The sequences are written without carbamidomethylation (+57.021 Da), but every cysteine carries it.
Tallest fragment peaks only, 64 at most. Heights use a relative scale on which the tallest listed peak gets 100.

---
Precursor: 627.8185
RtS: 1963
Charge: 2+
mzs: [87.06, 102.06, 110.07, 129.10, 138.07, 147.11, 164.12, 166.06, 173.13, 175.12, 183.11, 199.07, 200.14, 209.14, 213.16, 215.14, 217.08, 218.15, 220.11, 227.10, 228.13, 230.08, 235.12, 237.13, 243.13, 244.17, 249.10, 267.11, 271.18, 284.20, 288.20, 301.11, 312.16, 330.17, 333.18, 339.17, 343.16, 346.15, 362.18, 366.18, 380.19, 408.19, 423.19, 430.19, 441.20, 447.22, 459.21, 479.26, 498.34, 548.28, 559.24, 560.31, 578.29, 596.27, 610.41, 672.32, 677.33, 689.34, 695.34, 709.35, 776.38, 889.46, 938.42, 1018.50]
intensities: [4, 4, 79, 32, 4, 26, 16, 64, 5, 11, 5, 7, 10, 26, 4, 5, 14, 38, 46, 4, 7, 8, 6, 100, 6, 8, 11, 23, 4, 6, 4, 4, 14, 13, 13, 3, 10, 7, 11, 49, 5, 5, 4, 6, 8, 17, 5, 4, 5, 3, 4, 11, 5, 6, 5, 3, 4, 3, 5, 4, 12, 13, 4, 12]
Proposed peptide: VHELSELNDAK
Assignment confidence: firm
Mods: none
Theoretical neutral mass: 1253.6252 Da
Precursor error: -2.2 ppm
Share of listed intensity explained: 72%
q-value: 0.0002
Protein: Alanine--tRNA ligase, mitochondrial (ALA1, P40825)
Location: 500-510
Organism: Saccharomyces cerevisiae
Neutral mass: 1253.622 Da
Order taken from the database: V1-H2
Ions assigned:
ion	m/z
imm N	87.06
imm E	102.06
imm H	110.07
y1-H2O	129.10
y1	147.11
internal SE-H2O	199.07
y2-H2O	200.14
a2	209.14
internal EL-CO	215.14
internal SE	217.08
y2	218.15
internal LN	228.13
internal ND	230.08
b2	237.13
internal EL	243.13
internal HE-H2O	249.10
internal HE	267.11
internal NDA	301.11
internal ELS-H2O	312.16
internal ELS	330.17
y3	333.18
b6-H2O^2	339.17
internal LND	343.16
internal HEL-H2O	362.18
b3	366.18
internal HEL	380.19
y4-NH3	430.19
y4	447.22
internal ELSE	459.21
b4	479.26
b5-H2O	548.28
y5	560.31
y6-NH3	672.32
b6-H2O	677.33
y6	689.34
b6	695.34
y7	776.38
y8	889.46
y9	1018.50

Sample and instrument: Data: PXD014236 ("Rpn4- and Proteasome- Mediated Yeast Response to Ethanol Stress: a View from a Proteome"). Sample organism: Saccharomyces cerevisiae. Baker's yeast strains (wild type, RPN4 deletion, and reduced-proteasome PRE1 promoter mutant) were exposed briefly to ethanol. The proteomes were compared to see how the ubiquitin-proteasome system and Rpn4 shape the ethanol stress response. The sample: medium: YPD. Digestion enzyme: trypsin. Recorded on Q Exactive HF.